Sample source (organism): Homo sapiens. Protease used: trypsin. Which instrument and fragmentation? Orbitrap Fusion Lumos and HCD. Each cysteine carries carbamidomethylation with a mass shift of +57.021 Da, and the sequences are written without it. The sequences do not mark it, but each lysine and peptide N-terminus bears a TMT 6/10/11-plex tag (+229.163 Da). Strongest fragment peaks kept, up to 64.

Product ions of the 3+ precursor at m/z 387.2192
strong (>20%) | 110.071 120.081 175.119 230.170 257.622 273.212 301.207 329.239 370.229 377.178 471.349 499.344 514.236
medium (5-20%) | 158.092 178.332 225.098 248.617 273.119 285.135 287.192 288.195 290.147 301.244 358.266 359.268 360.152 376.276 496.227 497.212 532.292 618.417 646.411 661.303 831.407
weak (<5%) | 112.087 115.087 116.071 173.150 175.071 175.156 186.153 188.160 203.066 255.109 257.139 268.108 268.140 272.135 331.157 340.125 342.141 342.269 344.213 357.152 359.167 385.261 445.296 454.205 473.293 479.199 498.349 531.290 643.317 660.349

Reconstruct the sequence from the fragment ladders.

Precursor (3+) at m/z 387.2192: neutral mass 1158.636 Da.

y ladder from the C-terminus, baseline water + proton = 19.018:
y1 175.119: +156.101 = R
y2 290.147: +115.028 = D
y3 377.178: +87.031 = S
y4 514.236: +137.058 = H
y5 661.303: +147.067 = F
y7 831.407: +170.104 = a gap (could be A + V, or G + L/I, in either order)
Delta mass, final y ion to intact peptide (MH+): 328.24 = V with the terminal +229.16

b ions, from the N-terminus, starting at a proton (1.007):
b1 329.239: +328.232 = V with the terminal +229.16
b3 499.344: +170.105 = a gap (could be A + V, or G + L/I, in either order)
b4 646.411: +147.067 = F

From these steps alone: V{170.105}FHSDR.

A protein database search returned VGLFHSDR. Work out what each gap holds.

Gap 170.105 -> GL (170.106)
Total: 1158.635 Da calculated, 1158.636 Da from the precursor.

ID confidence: very strong, 99%
Fragment annotation: 110.07 Imm-H | 112.09 Imm-R-NH3 | 120.08 Imm-F | 158.09 y1-NH3 | 175.07 int(SD-CO) | 175.12 y1 | 203.07 int(SD) | 225.10 int(HS) | 230.17 intact tag | 248.62 y4-H2O²⁺ | 257.14 int(FH-CO) | 257.62 y4²⁺ | 272.14 y2-H2O | 273.12 y2-NH3 | 285.14 int(FH) | 290.15 y2 | 301.24 a1 | 329.24 b1 | 331.16 y5²⁺ | 340.13 int(HSD) | 358.27 a2 | 359.17 y3-H2O | 360.15 y3-NH3 | 377.18 y3 | 471.35 a3 | 496.23 y4-H2O | 497.21 y4-NH3 | 499.34 b3 | 514.24 y4 | 618.42 a4 | 646.41 b4 | 661.30 y5 | 831.41 y7